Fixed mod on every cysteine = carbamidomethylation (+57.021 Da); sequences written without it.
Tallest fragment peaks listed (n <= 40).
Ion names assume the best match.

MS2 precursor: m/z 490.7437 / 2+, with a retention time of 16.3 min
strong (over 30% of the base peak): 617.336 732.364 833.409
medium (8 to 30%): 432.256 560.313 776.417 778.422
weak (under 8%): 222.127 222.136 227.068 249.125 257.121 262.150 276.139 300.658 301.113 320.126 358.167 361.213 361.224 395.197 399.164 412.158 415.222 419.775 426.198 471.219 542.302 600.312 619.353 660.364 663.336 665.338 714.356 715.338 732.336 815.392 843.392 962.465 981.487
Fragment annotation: 262.150 (y2 +SR) | 361.224 (y3 +V) | 432.256 (y4 +A) | 560.313 (y5 +Q) | 617.336 (y6 +G) | 732.364 (y7 +D) | 833.409 (y8 +T) | 249.125 (b2 +FT) | 542.302 (y5-H2O) | 600.312 (y6-NH3) | 300.658 (y6-NH3++) | 714.356 (y7-H2O) | 715.338 (y7-NH3) | 358.167 (y7-NH3++) | 815.392 (y8-H2O) | 301.113 (internal DGQ)
Matches:
1. FTDGQAVSR	near certain, 99%
Molecular formula: C41H65N13O15 | Theoretical neutral mass: 979.4723 Da | Bond coverage: 7 of 8 | From protein: Periplasmic multidrug efflux lipoprotein (CCNA_01261, A0A0H3C6X3) | Residues: 85-93 | Species: Caulobacter vibrioides | Precursor neutral mass: 979.473 Da | Order not shown by the fragments: S8-R9

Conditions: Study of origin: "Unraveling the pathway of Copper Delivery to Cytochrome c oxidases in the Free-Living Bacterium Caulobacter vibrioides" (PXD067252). Source organism: Caulobacter vibrioides NA1000. Recorded for this sample: strain: NA1000; material: whole cells. Digestion: trypsin. Spectrometer: timsTOF Pro.